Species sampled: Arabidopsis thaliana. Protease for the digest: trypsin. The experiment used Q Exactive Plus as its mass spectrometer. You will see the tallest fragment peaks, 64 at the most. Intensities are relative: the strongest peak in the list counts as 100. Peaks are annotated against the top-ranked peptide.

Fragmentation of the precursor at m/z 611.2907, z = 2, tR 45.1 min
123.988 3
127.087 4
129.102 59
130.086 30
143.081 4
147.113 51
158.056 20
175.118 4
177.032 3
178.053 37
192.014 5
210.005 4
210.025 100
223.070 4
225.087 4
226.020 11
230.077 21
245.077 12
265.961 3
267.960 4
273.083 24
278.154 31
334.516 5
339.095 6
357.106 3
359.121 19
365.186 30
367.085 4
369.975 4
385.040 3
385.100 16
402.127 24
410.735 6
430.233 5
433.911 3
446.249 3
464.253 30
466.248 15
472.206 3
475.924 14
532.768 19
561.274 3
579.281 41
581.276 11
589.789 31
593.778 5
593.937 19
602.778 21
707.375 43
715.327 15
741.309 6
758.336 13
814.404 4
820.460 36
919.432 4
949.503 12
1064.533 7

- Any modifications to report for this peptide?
  Yes, record carbamylation on the N-terminus.

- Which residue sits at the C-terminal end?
  K, that is, lysine.

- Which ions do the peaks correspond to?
  147.113 [y1 +K]; 278.154 [y2 +M]; 365.186 [y3 +S]; 464.253 [y4 +V]; 579.281 [y5 +D]; 707.375 [y6 +K]; 820.460 [y7 +L]; 410.735 [y7++]; 949.503 [y8 +E]; 1064.533 [y9 +D]; 532.768 [y9++]; 158.056 [b1 +(carb)-N]; 273.083 [b2 +D]; 402.127 [b3 +E]; 758.336 [b6 +LKD]; 129.102 [y1-H2O]; 130.086 [y1-NH3]; 561.274 [y5-H2O]; 466.248 [y8-H2O++]; 385.100 [b3-NH3]; 741.309 [b6-NH3]; 602.778 [prec-NH3++]; 245.077 [internal DE]; 430.233 [internal KDVS]

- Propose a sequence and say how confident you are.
  #1 (carb)-NDELKDVSMK, probability 0.90

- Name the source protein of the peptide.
  Auxin-responsive protein IAA12 (IAA12, Q38830), residues 107 to 116; it is shared, with other genes numbering 3.

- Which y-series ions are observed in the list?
  y1, y2, y3, y4, y5, y6, y7, y8 and y9.

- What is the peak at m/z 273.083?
  mz=273.083; ion=b2; description=the first 2 residues (ND), charge 1+

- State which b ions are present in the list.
  b1, b2, b3 and b6.